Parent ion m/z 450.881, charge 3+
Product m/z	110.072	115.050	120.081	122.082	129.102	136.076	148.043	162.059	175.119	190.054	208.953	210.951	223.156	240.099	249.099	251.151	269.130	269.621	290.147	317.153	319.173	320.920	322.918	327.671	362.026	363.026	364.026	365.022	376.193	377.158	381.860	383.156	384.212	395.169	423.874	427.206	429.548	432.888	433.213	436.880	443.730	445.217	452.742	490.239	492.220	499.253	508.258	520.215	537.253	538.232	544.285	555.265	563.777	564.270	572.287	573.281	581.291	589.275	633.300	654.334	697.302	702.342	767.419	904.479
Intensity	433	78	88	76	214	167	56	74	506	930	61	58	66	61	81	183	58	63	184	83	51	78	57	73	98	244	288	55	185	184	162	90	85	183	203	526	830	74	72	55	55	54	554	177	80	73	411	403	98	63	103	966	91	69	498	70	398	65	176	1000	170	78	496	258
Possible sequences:
1) [Acetyl]-M[Oxidation]EQHLVQHDR | 99%
Mods: acetylation on the N-terminus and oxidation on M1
Formula: C55H87N19O19S
Share of listed intensity explained: 73%
Backbone bonds with an ion: 8 of 9
Organism: Homo sapiens
Observed mass: 1349.621 Da
Ion assignments: 654.334 = y5, 555.265 = y4, 190.054 = b1, 429.548 = prec-64^3+, 452.742 = y7^2+, 427.206 = y3, 175.119 = y1, 572.287 = y9-18^2+, 767.419 = y6, 110.072 = H immonium, 508.258 = y8-17^2+, 520.215 = b4-64, 581.291 = y9^2+, 904.479 = y7, 377.158 = internal-EQH-18, 290.147 = y2, 395.169 = internal-EQH, 251.151 = internal-HL, 633.300 = b5-64, 697.302 = b5, 537.253 = y4-18, 383.156 = b3-64, 384.212 = y6^2+, 162.059 = a1, 327.671 = y5^2+, 223.156 = internal-HL-28, 269.621 = y4-17^2+, 269.130 = y4-18^2+

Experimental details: Species: Homo sapiens. Note that fragmentation was by HCD.